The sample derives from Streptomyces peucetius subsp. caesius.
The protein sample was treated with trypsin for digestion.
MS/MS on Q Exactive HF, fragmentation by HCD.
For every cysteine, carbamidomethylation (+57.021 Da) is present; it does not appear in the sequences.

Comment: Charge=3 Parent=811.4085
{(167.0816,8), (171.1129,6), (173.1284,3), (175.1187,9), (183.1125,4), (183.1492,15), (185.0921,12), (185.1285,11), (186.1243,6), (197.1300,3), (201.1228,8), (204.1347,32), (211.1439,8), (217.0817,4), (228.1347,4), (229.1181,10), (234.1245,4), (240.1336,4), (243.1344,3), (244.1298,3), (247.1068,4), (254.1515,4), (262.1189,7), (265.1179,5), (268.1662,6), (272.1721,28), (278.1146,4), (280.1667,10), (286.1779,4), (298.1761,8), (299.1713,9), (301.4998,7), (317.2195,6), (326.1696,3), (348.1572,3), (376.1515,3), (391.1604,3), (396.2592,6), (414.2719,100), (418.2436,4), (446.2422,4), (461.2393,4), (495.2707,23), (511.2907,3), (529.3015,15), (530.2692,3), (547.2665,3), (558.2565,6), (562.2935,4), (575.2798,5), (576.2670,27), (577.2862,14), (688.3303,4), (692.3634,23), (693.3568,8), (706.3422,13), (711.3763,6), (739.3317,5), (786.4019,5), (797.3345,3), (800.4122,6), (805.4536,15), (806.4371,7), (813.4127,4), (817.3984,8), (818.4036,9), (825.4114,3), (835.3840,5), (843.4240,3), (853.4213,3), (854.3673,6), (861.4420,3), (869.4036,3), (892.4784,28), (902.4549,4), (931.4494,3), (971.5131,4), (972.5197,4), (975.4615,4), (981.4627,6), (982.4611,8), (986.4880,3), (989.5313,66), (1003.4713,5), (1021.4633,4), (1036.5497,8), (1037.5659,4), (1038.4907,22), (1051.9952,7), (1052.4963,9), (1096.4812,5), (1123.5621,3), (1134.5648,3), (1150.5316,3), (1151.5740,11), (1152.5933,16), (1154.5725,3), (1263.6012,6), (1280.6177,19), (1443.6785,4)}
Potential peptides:
1) ALNFEKDYGIEYPSLYDPIGK (70%)
2) AINFEKDYGIEYPSLYDPIGK (25%)
Fragment matches (best match): 414.2719 is y4, 989.5313 is y9, 204.1347 is y2, 892.4784 is y8, 576.2670 is int PSLYD, 495.2707 is y9 2+, 692.3634 is y6, 1038.4907 is b9, 1280.6177 is b11, 1152.5933 is y10, 529.3015 is y5, 183.1492 is int PI-CO, 805.4536 is y7, 185.0921 is int PS, 1151.5740 is b10, 185.1285 is b2, 280.1667 is int PSL-H2O, 818.4036 is b7, 299.1713 is b3, 167.0816 is int PS-H2O, 298.1761 is int PSL, 201.1228 is int SL, 211.1439 is int PI, 262.1189 is int NF, 558.2565 is b5-NH3, 396.2592 is y4-H2O, 317.2195 is y3, 1263.6012 is b11-NH3, 186.1243 is y2-H2O, 268.1662 is int PIG, 981.4627 is b8, 171.1129 is int GI, 575.2798 is b5, 228.1347 is int LN, 446.2422 is b4, 972.5197 is y9-H2O 13C, 461.2393 is int YPSL, 1443.6785 is b12, 1021.4633 is b9-NH3, 418.2436 is a4, 971.5131 is y9-H2O, 183.1125 is int SL-H2O, 234.1245 is int NF-CO, 376.1515 is int YDP, 243.1344 is int IE, 244.1298 is int KD, 391.1604 is int NFE, 348.1572 is int YPS, 173.1284 is int SL-CO, 511.2907 is y5-H2O, 326.1696 is int DPI